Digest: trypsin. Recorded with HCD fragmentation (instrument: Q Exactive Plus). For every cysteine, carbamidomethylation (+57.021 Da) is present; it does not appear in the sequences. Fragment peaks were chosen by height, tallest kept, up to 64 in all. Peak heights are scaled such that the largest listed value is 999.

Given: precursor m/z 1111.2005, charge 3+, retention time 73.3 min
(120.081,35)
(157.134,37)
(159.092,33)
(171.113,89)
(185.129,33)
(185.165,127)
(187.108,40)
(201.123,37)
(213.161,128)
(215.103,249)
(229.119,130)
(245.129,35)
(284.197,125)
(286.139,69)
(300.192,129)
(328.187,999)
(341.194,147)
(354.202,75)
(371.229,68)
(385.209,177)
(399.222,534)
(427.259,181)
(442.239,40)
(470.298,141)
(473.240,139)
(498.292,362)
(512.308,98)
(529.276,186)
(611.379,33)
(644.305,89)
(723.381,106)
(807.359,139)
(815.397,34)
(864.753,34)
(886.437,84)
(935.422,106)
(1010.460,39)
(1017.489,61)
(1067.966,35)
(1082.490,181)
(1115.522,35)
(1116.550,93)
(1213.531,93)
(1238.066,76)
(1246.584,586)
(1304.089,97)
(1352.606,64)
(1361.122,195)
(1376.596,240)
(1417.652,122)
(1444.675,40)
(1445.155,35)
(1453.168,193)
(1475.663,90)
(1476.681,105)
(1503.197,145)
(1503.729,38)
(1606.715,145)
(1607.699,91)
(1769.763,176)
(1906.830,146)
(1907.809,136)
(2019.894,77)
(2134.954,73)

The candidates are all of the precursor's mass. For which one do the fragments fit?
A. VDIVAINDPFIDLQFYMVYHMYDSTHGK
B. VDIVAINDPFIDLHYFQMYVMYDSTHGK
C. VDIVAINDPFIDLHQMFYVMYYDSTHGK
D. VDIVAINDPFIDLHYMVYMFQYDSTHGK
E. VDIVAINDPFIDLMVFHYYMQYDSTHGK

The answer is D, VDIVAINDPFIDLHYMVYMFQYDSTHGK. How many b and y ions does each candidate match? 20 for A, 22 for B, 21 for C, 27 for D and 21 for E.

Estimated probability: 0.99
Labelled peaks: 120.08: Imm-F | 157.13: AI-CO internal | 171.11: VA internal | 185.13: AI internal | 185.17: IV-CO internal | 187.11: a2 | 201.12: DI-CO internal | 213.16: IV internal | 215.10: b2 | 229.12: DI internal | 245.13: PF internal | 284.20: IVA internal | 300.19: a3 | 328.19: b3 | 341.19: y3 | 399.22: DIVA internal | 427.26: b4 | 442.24: y4 | 470.30: a5 | 473.24: DPFI internal | 498.29: b5 | 529.28: y5 | 611.38: b6 | 644.31: y6 | 723.38: PFIDLH internal | 807.36: y7 | 935.42: y8 | 1010.46: y16 2+ | 1067.97: y17 2+ | 1082.49: y9 | 1115.52: y18-H2O 2+ | 1116.55: b19-H2O 2+ | 1213.53: y10 | 1238.07: y20-NH3 2+ | 1246.58: y20 2+ | 1304.09: y21 2+ | 1352.61: y22-NH3 2+ | 1361.12: y22 2+ | 1376.60: y11 | 1417.65: y23 2+ | 1444.68: y24-NH3 2+ | 1453.17: y24 2+ | 1475.66: y12 | 1606.72: y13 | 1769.76: y14 | 1906.83: y15 | 2019.89: y16 | 2134.95: y17